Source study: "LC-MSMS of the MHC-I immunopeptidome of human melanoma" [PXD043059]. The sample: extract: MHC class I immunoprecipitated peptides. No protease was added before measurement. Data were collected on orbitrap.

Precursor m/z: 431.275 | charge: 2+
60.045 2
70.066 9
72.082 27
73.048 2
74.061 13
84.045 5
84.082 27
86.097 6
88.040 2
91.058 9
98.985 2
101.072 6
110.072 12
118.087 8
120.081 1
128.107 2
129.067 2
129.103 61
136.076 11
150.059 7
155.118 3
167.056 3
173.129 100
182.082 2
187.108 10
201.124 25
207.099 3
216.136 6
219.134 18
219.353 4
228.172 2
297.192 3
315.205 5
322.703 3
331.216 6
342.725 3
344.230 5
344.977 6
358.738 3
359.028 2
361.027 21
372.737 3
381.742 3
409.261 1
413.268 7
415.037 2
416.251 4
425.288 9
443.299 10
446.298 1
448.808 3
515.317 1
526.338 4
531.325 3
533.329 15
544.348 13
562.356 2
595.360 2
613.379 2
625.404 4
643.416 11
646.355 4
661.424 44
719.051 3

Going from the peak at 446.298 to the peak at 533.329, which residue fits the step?
They sit 87.031 apart, and that matches serine (S) (residue mass 87.032).

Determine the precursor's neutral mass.
Neutral mass = 2 × (m/z − 1.00728) = 860.535 Da.

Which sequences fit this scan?
TVKSKVTV
ID confidence: very strong, 98%
Other contenders: none close

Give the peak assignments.
118.087	y1
219.134	y2
446.298	y4
533.329	y5
661.424	y6
331.216	y6^2
201.124	b2
416.251	b4
544.348	b5
643.416	b6
372.737	b7^2
515.317	y5-18
322.703	y6-17^2
526.338	b5-18
625.404	b6-18
74.061	a1
173.129	a2
216.136	internal KS
228.172	internal VK
297.192	internal VKS-18
315.205	internal VKS
344.230	internal KSK
443.299	internal VKSK
60.045	imm. S
72.082	imm. V
84.082	imm. K-17

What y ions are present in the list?
y1, y2, y4, y5 and y6.

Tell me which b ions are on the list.
b2, b4, b5, b6 and b7.

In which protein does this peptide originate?
Eukaryotic translation initiation factor 5B (EIF5B, O60841), residues 280 to 287.